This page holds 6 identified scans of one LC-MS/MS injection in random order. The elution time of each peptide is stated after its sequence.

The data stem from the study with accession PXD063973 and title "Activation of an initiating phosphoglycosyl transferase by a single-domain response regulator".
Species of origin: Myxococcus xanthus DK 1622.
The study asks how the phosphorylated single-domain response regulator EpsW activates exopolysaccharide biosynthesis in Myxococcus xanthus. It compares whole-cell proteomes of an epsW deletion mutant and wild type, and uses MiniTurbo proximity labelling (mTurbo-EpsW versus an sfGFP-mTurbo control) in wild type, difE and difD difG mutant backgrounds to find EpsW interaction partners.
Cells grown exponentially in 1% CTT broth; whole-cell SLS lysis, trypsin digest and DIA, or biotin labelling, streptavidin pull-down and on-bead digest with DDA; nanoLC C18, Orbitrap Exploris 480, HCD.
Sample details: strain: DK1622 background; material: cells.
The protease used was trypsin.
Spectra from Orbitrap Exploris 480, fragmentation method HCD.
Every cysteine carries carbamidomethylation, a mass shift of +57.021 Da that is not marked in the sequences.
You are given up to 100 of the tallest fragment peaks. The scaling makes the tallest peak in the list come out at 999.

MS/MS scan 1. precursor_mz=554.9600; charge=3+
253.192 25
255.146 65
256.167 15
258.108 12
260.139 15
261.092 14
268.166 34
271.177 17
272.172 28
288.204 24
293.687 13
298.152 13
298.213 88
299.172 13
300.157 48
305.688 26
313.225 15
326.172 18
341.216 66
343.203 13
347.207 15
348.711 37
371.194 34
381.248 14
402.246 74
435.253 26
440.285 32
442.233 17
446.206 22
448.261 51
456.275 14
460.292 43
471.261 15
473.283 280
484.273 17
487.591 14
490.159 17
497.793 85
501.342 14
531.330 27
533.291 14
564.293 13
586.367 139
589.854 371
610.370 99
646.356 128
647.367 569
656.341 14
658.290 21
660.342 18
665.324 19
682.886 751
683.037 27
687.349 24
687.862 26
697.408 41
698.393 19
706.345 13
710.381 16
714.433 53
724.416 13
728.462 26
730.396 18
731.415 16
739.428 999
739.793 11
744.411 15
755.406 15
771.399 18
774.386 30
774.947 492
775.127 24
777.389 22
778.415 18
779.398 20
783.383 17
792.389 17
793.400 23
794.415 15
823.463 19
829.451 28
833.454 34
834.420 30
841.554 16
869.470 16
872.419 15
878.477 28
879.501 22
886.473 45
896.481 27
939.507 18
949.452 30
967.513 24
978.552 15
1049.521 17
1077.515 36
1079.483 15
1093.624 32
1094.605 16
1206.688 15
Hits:
1) KFAIADMGDQLANIR [almost certain]
Identified fragments:
- 271.177: y2-NH3
- 288.204: y2
- 293.687: y5++
- 347.207: b3
- 402.246: y3
- 460.292: b4
- 473.283: y4
- 531.330: b5
- 586.367: y5
- 646.356: b6
- 697.408: y6-NH3
- 714.433: y6
- 777.389: b7
- 829.451: y7
- 834.420: b8
- 886.473: y8
- 949.452: b9
- 1077.515: b10
RT: 28.7 min

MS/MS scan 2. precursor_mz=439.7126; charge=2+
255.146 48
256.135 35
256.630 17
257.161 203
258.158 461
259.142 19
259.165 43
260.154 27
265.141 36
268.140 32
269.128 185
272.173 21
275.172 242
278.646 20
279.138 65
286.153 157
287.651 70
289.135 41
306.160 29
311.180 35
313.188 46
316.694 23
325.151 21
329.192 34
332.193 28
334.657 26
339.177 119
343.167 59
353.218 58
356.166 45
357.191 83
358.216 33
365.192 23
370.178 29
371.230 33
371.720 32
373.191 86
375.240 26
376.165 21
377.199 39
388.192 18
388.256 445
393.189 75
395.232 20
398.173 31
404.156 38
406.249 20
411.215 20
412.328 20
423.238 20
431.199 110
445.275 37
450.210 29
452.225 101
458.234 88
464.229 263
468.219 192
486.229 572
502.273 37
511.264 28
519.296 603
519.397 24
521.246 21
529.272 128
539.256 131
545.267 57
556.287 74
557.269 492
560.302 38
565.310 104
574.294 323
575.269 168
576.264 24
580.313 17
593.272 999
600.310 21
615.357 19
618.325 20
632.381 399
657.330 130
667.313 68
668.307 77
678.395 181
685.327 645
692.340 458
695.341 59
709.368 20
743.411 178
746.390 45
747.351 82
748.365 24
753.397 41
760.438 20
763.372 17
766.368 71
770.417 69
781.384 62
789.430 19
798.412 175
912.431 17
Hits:
1) WVEASMR [almost certain]
Identified fragments:
- 258.158: a2
- 286.153: b2
- 289.135: y2-NH3
- 306.160: y2
- 376.165: y3-NH3
- 393.189: y3
- 431.199: precursor-NH3++
- 464.229: y4
- 593.272: y5
- 692.340: y6
Apparently also in the isolation window: ERAEAQLMLQK (3+, m/z 439.57): y2 275.172, b3 357.191, y3 388.256, b4 486.229, y4 519.296, b5 557.269, y5 632.381, b6 685.327, y6 760.438, b7 798.412
RT: 16.2 min

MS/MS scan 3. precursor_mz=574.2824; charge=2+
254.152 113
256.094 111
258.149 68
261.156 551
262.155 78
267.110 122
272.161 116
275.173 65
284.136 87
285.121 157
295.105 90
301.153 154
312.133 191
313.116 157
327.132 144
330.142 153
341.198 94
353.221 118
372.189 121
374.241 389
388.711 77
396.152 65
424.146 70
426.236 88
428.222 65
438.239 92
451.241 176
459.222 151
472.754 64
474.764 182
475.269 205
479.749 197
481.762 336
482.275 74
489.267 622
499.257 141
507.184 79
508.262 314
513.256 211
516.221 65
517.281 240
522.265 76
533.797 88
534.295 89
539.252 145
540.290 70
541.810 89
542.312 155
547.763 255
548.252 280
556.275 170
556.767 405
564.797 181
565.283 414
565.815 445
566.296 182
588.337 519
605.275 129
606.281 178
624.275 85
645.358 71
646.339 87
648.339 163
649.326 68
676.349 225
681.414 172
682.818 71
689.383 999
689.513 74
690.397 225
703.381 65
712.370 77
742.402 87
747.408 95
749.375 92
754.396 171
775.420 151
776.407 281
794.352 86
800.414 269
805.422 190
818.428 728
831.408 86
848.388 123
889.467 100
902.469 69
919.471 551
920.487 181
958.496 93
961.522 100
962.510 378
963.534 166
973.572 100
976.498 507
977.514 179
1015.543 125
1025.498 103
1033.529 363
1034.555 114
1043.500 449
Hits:
1) NGGTETVDLNK [almost certain]
Identified fragments:
- 261.156: y2
- 312.133: b4-H2O
- 313.116: b4-NH3
- 330.142: b4
- 374.241: y3
- 479.749: y9-H2O++
- 489.267: y4
- 508.262: y10-H2O++
- 565.283: precursor-H2O++
- 588.337: y5
- 689.383: y6
- 800.414: y7-H2O
- 818.428: y7
- 919.471: y8
- 958.496: y9-H2O
- 976.498: y9
RT: 12.5 min

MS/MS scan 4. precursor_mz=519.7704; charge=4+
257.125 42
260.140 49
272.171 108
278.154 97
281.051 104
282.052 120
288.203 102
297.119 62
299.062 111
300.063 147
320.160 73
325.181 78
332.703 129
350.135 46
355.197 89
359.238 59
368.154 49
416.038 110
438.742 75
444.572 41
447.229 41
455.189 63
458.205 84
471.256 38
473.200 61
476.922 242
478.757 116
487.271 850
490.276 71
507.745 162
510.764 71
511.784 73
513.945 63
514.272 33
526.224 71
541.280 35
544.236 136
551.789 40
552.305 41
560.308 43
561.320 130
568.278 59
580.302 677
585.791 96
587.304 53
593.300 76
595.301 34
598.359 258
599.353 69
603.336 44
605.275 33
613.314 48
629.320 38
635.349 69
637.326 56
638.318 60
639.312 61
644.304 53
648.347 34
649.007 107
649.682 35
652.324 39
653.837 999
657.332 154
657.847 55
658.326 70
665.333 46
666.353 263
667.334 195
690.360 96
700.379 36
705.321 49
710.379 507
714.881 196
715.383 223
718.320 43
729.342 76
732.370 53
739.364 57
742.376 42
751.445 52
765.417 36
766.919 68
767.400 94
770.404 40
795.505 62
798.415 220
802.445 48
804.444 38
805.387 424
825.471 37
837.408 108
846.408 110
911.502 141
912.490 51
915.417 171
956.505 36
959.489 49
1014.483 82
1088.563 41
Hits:
1) ASEGQALLFGEPPDRPHVR [almost certain]
Identified fragments:
- 257.125: internal GQA
- 325.181: y8+++
- 332.703: y5++
- 438.742: y7++
- 455.189: b5-H2O
- 473.200: b5
- 478.757: y8-NH3++
- 487.271: y8++
- 526.224: b6-H2O
- 544.236: b6
- 551.789: y9++
- 580.302: y10++
- 639.312: b7-H2O
- 653.837: y11++
- 710.379: y12++
- 766.919: y13++
- 770.404: b8
- 802.445: y14++
- 956.505: y8-NH3
- 959.489: y17++
Apparently also in the isolation window: KLYFEAIR (2+, m/z 520.30): y2 288.203, y3 359.238, y5 635.349, y6 798.415, y7 911.502
RT: 21.7 min

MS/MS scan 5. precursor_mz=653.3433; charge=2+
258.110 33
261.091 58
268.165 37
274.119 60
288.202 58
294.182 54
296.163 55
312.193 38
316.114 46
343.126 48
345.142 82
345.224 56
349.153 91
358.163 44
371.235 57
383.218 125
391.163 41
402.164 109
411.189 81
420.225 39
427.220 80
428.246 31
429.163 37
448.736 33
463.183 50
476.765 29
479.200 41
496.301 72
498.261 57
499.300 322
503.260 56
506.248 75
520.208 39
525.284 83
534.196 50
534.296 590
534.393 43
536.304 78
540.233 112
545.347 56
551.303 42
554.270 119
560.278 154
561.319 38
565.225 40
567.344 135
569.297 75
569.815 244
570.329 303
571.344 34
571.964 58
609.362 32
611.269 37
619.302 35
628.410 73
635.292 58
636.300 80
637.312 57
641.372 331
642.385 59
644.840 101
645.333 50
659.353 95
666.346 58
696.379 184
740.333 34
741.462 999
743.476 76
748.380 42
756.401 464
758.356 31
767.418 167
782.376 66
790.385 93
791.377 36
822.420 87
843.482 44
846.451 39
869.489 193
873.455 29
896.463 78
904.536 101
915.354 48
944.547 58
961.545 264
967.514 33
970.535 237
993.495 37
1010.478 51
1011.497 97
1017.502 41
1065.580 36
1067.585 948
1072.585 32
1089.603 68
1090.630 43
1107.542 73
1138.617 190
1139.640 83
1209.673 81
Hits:
1) SEQGYPVTVAVR [almost certain]
Identified fragments:
- 345.142: b3
- 345.224: y3
- 371.235: y7++
- 402.164: b4
- 536.304: y10-H2O++
- 545.347: y5
- 565.225: b5
- 644.840: precursor-NH3++
- 741.462: y7
- 904.536: y8
- 961.545: y9
- 1072.585: y10-NH3
- 1089.603: y10
RT: 20.3 min

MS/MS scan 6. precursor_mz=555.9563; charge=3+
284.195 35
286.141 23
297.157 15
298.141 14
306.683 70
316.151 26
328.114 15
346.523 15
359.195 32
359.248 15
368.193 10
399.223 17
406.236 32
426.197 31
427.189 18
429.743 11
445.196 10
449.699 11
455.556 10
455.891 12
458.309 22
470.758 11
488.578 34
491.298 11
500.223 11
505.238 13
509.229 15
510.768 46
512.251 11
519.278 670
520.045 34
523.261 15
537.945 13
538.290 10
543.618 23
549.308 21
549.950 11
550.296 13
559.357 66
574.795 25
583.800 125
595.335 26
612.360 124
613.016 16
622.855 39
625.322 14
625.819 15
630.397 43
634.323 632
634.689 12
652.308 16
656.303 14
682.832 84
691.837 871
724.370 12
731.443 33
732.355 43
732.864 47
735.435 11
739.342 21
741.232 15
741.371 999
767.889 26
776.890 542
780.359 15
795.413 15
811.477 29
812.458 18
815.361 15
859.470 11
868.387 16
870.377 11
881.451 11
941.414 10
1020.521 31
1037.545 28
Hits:
1) IAVDTEPQAEPRPSR [almost certain]
Identified fragments:
- 284.195: b3
- 286.141: internal AVD
- 297.157: internal PQA
- 298.141: internal AEP
- 306.683: y5++
- 316.151: internal VDT
- 399.223: b4
- 426.197: internal EPQA
- 445.196: internal VDTE
- 510.768: y9-NH3++
- 519.278: y9++
- 549.950: precursor-H2O+++
- 574.795: y10-H2O++
- 583.800: y10++
- 595.335: y5-NH3
- 612.360: y5
- 625.322: y11-H2O++
- 625.819: y11-H2O++ iso1
- 634.323: y11++
- 682.832: y12-H2O++
- 691.837: y12++
- 724.370: y6-NH3
- 732.864: y13-NH3++
- 741.371: y13++
- 767.889: y14-H2O++
- 776.890: y14++
- 795.413: y7-NH3
- 1020.521: y9-NH3
- 1037.545: y9
RT: 13.8 min